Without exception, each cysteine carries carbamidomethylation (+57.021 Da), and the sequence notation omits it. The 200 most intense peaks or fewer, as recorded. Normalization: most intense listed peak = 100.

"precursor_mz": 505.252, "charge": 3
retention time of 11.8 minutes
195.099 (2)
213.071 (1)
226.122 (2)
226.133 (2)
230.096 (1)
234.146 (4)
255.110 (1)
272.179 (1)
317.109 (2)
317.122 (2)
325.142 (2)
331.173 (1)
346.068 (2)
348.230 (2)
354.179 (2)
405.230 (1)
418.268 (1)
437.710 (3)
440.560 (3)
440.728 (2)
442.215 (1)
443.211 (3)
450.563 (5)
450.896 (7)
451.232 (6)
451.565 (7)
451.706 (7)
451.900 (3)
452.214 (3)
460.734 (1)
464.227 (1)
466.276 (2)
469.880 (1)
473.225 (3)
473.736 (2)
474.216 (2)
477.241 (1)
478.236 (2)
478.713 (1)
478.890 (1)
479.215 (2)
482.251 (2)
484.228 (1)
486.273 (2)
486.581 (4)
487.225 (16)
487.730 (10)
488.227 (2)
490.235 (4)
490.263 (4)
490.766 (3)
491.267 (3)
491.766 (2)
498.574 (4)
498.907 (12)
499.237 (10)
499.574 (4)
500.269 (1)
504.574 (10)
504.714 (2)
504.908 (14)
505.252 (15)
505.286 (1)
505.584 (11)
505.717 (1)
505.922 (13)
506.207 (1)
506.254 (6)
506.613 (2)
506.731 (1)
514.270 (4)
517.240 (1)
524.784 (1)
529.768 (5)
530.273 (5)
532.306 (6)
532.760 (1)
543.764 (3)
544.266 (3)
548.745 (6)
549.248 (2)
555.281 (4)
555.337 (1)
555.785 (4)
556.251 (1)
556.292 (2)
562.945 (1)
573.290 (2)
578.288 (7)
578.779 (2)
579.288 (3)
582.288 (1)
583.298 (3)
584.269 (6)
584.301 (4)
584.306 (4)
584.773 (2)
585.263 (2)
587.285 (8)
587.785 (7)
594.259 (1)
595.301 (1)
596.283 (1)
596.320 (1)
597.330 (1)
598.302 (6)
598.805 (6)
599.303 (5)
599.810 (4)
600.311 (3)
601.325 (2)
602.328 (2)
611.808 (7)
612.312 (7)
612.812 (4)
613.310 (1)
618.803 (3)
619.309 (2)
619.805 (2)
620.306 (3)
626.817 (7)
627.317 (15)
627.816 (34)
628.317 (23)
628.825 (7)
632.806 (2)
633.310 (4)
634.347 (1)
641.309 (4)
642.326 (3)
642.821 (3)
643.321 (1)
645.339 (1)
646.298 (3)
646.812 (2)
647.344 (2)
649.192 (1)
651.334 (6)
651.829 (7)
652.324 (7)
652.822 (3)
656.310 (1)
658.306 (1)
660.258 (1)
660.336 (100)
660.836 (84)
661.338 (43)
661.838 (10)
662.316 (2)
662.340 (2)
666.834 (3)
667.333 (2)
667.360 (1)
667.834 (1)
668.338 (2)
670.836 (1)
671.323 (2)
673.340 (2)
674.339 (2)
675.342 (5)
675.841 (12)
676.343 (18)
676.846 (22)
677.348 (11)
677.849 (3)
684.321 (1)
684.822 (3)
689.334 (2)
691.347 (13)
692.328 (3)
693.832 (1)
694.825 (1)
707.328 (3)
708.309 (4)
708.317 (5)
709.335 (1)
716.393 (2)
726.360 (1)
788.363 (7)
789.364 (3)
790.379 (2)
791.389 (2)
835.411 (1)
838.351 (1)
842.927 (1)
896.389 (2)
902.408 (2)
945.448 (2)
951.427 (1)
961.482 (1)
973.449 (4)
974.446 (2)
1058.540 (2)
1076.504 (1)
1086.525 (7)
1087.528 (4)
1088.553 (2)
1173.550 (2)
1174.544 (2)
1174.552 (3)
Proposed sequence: GHPGAQYRDNALSK
Probability: 99%
Modifications: none | Formula: C64H100N22O21 | Calculated mass: 1512.7433 Da | Cleavages seen: 9 of 13 | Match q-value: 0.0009
Interpreted peaks: y2+ = 234.15; y4+ = 418.27; y12+++ = 440.56; parent+++ = 505.25; parent+++ isotope = 505.58; parent+++ 2nd isotope = 505.92; parent+++ 3rd isotope = 506.25; internal PGAQY = 517.24; y5+ = 532.31; b10++ = 548.75; b10++ isotope = 549.25; y10++ = 583.30; b11++ = 584.27; b11++ isotope = 584.77; y11++ = 611.81; y11++ isotope = 612.31; y11++ 2nd isotope = 612.81; y11++ 3rd isotope = 613.31; y6+ = 647.34; y12-H2O++ = 651.33; y12-NH3++ = 651.83; y12++ = 660.34; y12++ isotope = 660.84; y12++ 2nd isotope = 661.34; y12++ 3rd isotope = 661.84; internal PGAQYR = 673.34; b13++ = 684.32

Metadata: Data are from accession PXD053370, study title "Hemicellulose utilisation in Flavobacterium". Taxon: Flavobacterium sp. F52. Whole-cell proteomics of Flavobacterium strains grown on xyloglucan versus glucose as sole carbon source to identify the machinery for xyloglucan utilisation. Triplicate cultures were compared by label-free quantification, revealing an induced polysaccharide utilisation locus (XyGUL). The sample: strain: DSM2064 (UW101); material: whole cells; medium: minimal A medium with xyloglucan. Proteins were proteolysed with trypsin. The measurements were made on Orbitrap Fusion.